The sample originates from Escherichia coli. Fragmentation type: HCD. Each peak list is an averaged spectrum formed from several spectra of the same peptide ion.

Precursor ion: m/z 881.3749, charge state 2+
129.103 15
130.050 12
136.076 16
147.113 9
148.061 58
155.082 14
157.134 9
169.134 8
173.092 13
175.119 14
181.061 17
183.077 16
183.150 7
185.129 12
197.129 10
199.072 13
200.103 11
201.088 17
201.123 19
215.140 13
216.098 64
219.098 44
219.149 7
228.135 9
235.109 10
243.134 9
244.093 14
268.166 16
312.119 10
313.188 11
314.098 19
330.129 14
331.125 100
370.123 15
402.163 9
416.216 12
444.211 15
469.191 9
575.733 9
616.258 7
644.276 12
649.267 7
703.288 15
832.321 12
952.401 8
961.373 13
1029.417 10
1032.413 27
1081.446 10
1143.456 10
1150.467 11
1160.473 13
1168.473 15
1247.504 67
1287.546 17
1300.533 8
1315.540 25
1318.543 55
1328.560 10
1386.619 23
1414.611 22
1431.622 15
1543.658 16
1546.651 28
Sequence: SQDLASQAEESFVEAE and a sodium ion in place of a proton (+21.982 Da), position not fixed by the fragments (99%)
From protein: Small ribosomal subunit protein uS2 (rpsB, P0A7V0) | Protein positions: 226-241 | Species: Escherichia coli
Marked peaks: 130.050 -> y1-H2O; 148.061 -> y1; 157.134 -> int. LA-CO; 185.129 -> int. LA; 199.072 -> b2-NH3; 200.103 -> int. QA; 201.088 -> y2-H2O; 216.098 -> b2; 219.098 -> y2; 235.109 -> int. SF; 244.093 -> int. QD; 314.098 -> b3-NH3; 330.129 -> y3-H2O; 331.125 -> b3; 416.216 -> a4; 444.211 -> b4; 952.401 -> b9; 961.373 -> y8; 1032.413 -> y9; 1081.446 -> b10; 1143.456 -> y10-NH3; 1150.467 -> b11-H2O; 1160.473 -> y10; 1168.473 -> b11; 1247.504 -> y11; 1287.546 -> a12; 1300.533 -> y12-H2O; 1315.540 -> b12; 1318.543 -> y12; 1386.619 -> a13; 1414.611 -> b13; 1431.622 -> y13; 1543.658 -> b14; 1546.651 -> y14